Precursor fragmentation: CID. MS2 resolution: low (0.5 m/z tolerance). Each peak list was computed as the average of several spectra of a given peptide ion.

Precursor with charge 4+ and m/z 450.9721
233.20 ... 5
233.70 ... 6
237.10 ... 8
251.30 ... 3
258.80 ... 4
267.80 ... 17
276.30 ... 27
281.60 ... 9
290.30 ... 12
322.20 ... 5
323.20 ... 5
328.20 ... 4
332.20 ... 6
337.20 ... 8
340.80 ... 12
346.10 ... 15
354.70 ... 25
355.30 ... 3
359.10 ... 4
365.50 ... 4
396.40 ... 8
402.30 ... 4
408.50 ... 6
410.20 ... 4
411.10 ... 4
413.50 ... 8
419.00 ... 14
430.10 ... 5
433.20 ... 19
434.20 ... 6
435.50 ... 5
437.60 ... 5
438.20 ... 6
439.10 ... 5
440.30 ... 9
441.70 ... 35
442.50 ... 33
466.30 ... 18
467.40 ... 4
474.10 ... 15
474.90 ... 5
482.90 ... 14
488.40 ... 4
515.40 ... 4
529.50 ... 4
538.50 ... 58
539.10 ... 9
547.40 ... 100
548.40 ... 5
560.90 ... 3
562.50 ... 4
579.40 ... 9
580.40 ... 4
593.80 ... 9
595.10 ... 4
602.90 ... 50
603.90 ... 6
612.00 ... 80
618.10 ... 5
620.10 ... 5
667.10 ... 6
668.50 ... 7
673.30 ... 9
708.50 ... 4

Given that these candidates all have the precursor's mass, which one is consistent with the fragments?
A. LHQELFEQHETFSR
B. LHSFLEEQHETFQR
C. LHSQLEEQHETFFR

Select C (LHSQLEEQHETFFR).

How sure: confident
Identified fragments: b2 251.30 | b5(2+) 290.30 | y2 322.20 | b6(2+) 354.70 | y6(2+) or b7(2+) 419.00 | b4 466.30 | b4 13C 467.40 | y7(2+) 482.90 | y8(2+) 547.40 | b5 579.40 | b5 13C 580.40 | y9-H2O(2+) 602.90 | y9(2+) 612.00 | b6 708.50